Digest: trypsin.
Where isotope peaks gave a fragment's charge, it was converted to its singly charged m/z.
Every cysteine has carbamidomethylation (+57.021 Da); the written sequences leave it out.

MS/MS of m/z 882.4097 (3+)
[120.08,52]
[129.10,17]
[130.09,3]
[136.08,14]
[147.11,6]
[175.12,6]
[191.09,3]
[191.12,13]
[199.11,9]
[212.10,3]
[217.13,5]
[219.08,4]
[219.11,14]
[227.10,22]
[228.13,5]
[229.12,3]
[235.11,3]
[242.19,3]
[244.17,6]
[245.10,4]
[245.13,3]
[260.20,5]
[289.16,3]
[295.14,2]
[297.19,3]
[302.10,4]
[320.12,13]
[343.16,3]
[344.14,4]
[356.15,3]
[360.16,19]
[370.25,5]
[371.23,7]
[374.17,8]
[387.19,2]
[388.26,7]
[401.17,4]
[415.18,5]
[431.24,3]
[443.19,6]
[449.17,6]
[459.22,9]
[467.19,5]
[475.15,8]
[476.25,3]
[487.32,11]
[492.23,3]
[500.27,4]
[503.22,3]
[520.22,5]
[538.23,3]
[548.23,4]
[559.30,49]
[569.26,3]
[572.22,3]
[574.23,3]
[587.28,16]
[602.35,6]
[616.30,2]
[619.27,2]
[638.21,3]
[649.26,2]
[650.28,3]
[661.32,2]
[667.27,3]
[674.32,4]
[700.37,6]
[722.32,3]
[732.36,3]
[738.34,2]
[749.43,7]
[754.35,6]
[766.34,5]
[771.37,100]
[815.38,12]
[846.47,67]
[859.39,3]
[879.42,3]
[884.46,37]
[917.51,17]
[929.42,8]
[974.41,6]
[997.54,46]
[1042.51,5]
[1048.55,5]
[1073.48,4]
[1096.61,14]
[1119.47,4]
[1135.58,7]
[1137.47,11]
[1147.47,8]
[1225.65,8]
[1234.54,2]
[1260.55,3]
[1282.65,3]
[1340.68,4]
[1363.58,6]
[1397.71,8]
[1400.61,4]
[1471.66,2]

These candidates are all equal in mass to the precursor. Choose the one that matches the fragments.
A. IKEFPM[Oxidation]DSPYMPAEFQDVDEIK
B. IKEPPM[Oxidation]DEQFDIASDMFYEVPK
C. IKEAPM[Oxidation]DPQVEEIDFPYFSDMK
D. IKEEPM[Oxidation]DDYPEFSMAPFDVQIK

(D)
The matched b and y ions number 4 for A, 5 for B, 3 for C and 21 for D.

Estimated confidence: 99%
Ions assigned:
mz,ion
147.11,y1
260.20,y2
388.26,y3
487.32,y4
244.17,y4^2
602.35,y5
749.43,y6
846.47,y7
917.51,y8
1048.55,y9
1135.58,y10
1282.65,y11
1073.48,y18^2
242.19,b2
371.23,b3
500.27,b4
859.39,b7
974.41,b8
1137.47,b9
1234.54,b10
1363.58,b11
129.10,y1-H2O
130.09,y1-NH3
370.25,y3-H2O
559.30,y10-H2O^2
1119.47,b9-H2O
343.16,internal DVQ
356.15,internal EEP
360.16,internal PFD
374.17,internal PEF
387.19,internal KEE
459.22,internal PFDV
475.15,internal PM[Oxidation]DD
587.28,internal PFDVQ
638.21,internal PM[Oxidation]DDY
700.37,internal PFDVQI
120.08,F immonium
136.08,Y immonium